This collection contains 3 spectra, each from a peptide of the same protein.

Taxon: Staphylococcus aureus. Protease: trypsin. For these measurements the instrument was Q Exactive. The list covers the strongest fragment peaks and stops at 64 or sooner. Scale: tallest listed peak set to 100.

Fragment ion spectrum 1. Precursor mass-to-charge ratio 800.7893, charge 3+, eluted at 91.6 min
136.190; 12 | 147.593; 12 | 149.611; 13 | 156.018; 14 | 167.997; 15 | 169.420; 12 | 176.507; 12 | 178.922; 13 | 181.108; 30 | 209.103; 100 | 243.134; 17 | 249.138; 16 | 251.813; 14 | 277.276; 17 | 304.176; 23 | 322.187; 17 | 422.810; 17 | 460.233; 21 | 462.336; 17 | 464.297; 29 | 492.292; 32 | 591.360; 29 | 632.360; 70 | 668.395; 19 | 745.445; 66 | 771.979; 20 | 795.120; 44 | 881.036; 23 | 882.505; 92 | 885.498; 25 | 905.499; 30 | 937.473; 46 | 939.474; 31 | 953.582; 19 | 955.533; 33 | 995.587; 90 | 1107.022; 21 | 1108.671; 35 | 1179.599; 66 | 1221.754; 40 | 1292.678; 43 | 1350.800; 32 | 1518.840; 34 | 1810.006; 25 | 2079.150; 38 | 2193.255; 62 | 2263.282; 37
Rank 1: HAIGLVSDSGLELLIHIGLDTVK
Confidence: high
Annotation: 209.10 is b_2, 882.51 is y_8, 995.59 is y_9, 632.36 is y_6, 745.45 is y_7, 1179.60 is b_12, 937.47 is b_10, 1292.68 is b_13, 1221.75 is y_11, 2079.15 is y_20, 2263.28 is y_22, 1108.67 is y_10, 1518.84 is b_15, 1350.80 is y_12, 492.29 is b_5, 905.50 is y_17^2+, 181.11 is a_2, 464.30 is a_5, 591.36 is b_6, 1810.01 is y_17, 304.18 is b_3-H2O, 460.23 is b_10-H2O^2+, 322.19 is b_3, 243.13 is internal LE

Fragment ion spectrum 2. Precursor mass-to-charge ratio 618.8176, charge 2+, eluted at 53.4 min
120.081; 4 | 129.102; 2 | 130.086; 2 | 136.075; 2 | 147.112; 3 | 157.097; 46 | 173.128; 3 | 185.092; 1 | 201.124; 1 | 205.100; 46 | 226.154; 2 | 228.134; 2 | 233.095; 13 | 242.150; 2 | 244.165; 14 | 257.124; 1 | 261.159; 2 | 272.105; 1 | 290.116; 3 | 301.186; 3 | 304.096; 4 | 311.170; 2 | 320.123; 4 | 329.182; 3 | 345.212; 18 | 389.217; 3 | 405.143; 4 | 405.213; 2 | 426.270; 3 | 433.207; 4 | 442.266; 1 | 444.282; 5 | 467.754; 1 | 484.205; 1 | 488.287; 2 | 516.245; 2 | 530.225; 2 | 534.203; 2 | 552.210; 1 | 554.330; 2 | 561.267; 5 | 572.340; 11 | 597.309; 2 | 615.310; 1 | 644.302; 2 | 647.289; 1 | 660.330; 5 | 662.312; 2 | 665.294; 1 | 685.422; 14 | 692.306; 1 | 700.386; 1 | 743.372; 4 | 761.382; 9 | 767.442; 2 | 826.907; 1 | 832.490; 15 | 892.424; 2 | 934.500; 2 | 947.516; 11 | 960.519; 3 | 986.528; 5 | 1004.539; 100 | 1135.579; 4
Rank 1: TMGDFLQVTPK
Confidence: high
Annotation: 1004.54 is y_9, 205.10 is a_2, 345.21 is y_3, 832.49 is y_7, 685.42 is y_6, 244.17 is y_2, 233.10 is b_2, 572.34 is y_5, 947.52 is y_8, 444.28 is y_4, 986.53 is y_9-H2O, 1135.58 is y_10, 433.21 is internal GDFL, 320.12 is internal GDF, 405.14 is b_4, 120.08 is Imm-F, 304.10 is internal MGD, 389.22 is internal FLQ, 426.27 is y_4-H2O, 329.18 is internal QVT, 173.13 is internal VT-CO, 290.12 is b_3, 147.11 is y_1, 554.33 is y_5-H2O, 129.10 is y_1-H2O, 226.15 is y_2-H2O, 311.17 is internal QVT-H2O, 261.16 is internal FL, 130.09 is y_1-NH3, 242.15 is internal LQ, 228.13 is internal QV, 534.20 is b_5-H2O, 488.29 is internal FLQV, 892.42 is b_8, 552.21 is b_5, 201.12 is internal VT, 442.27 is internal LQVT, 647.29 is b_6-H2O, 665.29 is b_6, 272.11 is b_3-H2O

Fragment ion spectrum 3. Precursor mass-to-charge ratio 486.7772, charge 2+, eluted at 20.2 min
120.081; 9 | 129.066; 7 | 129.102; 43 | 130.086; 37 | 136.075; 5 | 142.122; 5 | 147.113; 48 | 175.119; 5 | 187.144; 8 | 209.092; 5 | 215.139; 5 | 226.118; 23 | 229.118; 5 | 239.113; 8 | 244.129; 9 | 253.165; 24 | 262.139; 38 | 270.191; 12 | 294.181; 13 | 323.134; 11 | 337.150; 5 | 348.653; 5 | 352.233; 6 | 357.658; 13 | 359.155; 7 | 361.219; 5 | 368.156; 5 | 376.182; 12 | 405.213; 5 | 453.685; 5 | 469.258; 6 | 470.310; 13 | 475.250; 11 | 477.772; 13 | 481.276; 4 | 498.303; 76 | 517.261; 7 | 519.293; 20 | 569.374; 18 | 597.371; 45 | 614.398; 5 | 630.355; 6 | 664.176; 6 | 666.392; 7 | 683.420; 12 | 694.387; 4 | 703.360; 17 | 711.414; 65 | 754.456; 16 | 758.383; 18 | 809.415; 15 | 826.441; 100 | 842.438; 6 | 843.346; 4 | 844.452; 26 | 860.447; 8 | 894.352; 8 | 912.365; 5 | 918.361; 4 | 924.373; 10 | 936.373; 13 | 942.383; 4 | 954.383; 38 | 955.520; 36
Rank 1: LRVEVNDK
Confidence: high
Annotation: 826.44 is b_7, 498.30 is b_4, 711.41 is b_6, 147.11 is y_1, 597.37 is b_5, 129.10 is y_1-H2O, 262.14 is y_2, 130.09 is y_1-NH3, 253.17 is b_2-NH3, 569.37 is a_5, 703.36 is y_6, 809.42 is b_7-NH3, 477.77 is parent-H2O^2+, 470.31 is a_4, 683.42 is a_6, 376.18 is y_3, 270.19 is b_2, 475.25 is y_4, 244.13 is y_2-H2O, 359.16 is y_3-NH3, 352.23 is b_3-NH3, 842.44 is y_7-NH3, 229.12 is internal VE, 405.21 is b_7-NH3^2+, 694.39 is b_6-NH3, 481.28 is b_4-NH3

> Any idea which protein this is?
PTS system glucose-specific EIICBA component (ptsG, Q99X32).

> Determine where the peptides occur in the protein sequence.
TMGDFLQVTPK (104-114), LRVEVNDK (451-458), HAIGLVSDSGLELLIHIGLDTVK (588-610).

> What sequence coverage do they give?
42 of 681 residues, which is 6%.